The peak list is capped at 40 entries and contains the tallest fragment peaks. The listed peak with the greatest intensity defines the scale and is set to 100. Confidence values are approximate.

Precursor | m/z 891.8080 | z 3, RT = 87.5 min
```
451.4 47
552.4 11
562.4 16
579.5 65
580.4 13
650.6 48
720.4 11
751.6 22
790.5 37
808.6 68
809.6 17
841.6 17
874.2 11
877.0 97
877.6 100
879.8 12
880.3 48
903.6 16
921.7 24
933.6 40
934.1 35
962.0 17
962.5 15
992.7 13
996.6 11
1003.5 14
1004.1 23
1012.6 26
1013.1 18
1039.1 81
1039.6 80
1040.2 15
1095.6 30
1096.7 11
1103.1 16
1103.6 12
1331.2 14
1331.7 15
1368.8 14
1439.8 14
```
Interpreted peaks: 451.4 y1+ +K(+304.21), 579.5 y2+ +Q, 650.6 y3+ +A, 751.6 y4+ +T, 808.6 y5+ +G, 921.7 y6+ +L, 992.7 y7+ +A, 996.6 b7+, 1095.6 b8+ +V, 1368.8 b10+ +C(+57.02)L, 1439.8 b11+ +A, 720.4 b11++, 841.6 b13++ +QN, 877.0 b14++ +A, 933.6 b15++ +L, 962.0 b16++ +G, 1012.6 b17++ +T, 562.4 y2-NH3+, 903.6 y6-H2O+, 1003.5 b17-H2O++, 1039.1 b18-H2O++, 1103.1 b19-H2O++, 580.4 y2+ isotope, 809.6 y5+ isotope, 1096.7 b8+ isotope
Peptide call: (+304.21)-PSDAGTYVC(+57.02)LAQNALGTAQK(+304.21)
Match probability: 0.99
Close rivals: nothing close
Elemental formula: C103[13C]14H191N27[15N]4O37S
Theoretical neutral mass: 2672.4089 Da
Precursor mass error: -2.5 ppm
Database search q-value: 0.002
Protein match: Basement membrane-specific heparan sulfate proteoglycan core protein (HSPG2, P98160)
Position in protein: 3177-3196
Organism: Homo sapiens

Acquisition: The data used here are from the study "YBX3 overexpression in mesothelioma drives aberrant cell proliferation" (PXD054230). Source species: Homo sapiens. The sample: material: cultured cells; extract: OOPS interface (RNA-bound proteins); mixed conditions: mesothelioma patient-derived cell lines 7T, 8T, 13T and healthy primary control cells. Protease: trypsin. MS/MS on Orbitrap Fusion Lumos, fragmentation by CID. Fragments were measured at unit resolution, so match them within 0.5 m/z.